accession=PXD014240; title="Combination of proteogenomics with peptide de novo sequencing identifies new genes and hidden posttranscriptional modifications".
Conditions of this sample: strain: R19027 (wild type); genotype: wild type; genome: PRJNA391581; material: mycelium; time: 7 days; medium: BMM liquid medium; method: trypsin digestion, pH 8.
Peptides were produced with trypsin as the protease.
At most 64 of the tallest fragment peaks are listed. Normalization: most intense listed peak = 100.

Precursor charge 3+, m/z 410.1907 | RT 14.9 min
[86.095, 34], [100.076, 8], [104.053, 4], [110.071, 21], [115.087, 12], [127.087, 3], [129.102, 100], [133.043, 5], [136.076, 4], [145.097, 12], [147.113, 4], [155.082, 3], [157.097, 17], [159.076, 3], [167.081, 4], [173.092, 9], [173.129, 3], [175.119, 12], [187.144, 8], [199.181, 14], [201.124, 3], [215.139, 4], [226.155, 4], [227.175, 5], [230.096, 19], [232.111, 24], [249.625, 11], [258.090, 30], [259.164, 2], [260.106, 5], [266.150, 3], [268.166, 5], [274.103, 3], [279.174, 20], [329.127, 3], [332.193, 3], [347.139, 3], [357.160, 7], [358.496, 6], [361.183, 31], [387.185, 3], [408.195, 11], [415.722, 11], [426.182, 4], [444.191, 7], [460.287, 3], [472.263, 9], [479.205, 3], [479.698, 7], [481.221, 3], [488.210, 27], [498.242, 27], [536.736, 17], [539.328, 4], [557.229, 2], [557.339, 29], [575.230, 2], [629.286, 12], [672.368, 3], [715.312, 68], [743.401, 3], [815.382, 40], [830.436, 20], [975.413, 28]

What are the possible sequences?
GVPC[+57.0215]VSMHGER (confident)

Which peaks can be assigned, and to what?
104.05: imm(M) | 110.07: imm(H) | 129.10: a2 | 133.04: imm(C(cam)) | 157.10: b2 | 175.12: y1 | 226.16: a3 | 230.10: internal-PC[+57.0215]-CO | 232.11: internal-C[+57.0215]V-CO | 249.63: y4^2 | 258.09: internal-PC[+57.0215] | 260.11: internal-C[+57.0215]V | 329.13: internal-C[+57.0215]VS-H2O | 347.14: internal-C[+57.0215]VS | 357.16: internal-VPC[+57.0215] | 361.18: y3 | 408.20: y7^2 | 444.19: internal-PC[+57.0215]VS | 479.21: y8-H2O^2 | 479.70: y8-NH3^2 | 488.21: y8^2 | 498.24: y4 | 536.74: y9^2 | 575.23: internal-PC[+57.0215]VSM | 629.29: y5 | 815.38: y7 | 975.41: y8

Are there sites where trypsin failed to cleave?
No, none.

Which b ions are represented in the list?
b2.

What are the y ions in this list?
y1, y3, y4, y5, y7, y8 and y9.

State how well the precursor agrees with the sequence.
A theoretical m/z of 410.1902 puts the error at +1.1 ppm.